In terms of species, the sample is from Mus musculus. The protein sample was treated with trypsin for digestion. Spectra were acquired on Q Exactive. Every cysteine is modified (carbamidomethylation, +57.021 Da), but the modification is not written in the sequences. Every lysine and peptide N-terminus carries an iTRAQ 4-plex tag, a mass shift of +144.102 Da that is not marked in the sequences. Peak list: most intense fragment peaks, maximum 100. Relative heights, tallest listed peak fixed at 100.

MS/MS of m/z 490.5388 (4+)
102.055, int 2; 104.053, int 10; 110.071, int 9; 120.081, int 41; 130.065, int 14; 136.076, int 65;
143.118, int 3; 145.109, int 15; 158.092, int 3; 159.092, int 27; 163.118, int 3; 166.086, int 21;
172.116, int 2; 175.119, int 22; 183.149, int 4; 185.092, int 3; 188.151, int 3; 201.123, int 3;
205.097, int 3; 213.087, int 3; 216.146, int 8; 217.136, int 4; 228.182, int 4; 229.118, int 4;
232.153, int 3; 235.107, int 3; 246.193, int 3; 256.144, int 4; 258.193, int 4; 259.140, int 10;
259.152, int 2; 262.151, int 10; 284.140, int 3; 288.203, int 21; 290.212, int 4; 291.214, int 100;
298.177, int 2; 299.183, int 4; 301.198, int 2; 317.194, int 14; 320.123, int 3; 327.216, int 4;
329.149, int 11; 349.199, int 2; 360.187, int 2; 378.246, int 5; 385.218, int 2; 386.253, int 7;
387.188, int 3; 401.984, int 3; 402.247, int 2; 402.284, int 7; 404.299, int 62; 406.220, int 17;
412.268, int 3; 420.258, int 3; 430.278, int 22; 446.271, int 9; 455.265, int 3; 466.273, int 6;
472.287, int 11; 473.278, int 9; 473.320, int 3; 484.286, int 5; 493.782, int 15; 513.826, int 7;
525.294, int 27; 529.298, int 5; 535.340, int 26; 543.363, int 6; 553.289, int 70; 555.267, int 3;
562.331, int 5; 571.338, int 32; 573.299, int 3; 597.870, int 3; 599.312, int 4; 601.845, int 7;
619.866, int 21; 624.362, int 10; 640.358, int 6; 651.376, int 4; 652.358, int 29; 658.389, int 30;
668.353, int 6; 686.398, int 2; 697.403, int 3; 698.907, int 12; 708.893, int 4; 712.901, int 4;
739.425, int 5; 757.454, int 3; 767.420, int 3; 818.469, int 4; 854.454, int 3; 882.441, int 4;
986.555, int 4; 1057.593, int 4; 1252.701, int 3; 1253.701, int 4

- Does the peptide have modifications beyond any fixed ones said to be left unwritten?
  The answer is no.

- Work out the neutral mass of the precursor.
  Result 1958.126 Da; calc: (m/z − 1.00728) × 4.

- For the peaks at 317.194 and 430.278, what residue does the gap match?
  Gap 113.084: leucine or isoleucine (L/I), residue mass 113.084.

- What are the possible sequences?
  ATILDVLRDPWMLK
ID confidence: very high, 99%

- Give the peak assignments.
  - 291.214: y1
- 404.299: y2
- 535.340: y3
- 818.469: y5
- 601.845: y8++
- 651.376: y9++
- 708.893: y10++
- 216.146: b1
- 317.194: b2
- 430.278: b3
- 543.363: b4
- 658.389: b5
- 757.454: b6
- 513.826: b8++
- 571.338: b9++
- 619.866: b10++
- 712.901: b11++
- 299.183: b2-H2O
- 412.268: b3-H2O
- 562.331: b9-H2O++
- 188.151: a1
- 402.284: a3
- 385.218: internal LRD
- 484.286: internal DVLR
- 555.267: internal RDPW
- 104.053: imm M
- 159.092: imm W
- 145.109: tag ion

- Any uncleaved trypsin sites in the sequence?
  1 left uncut: after R8.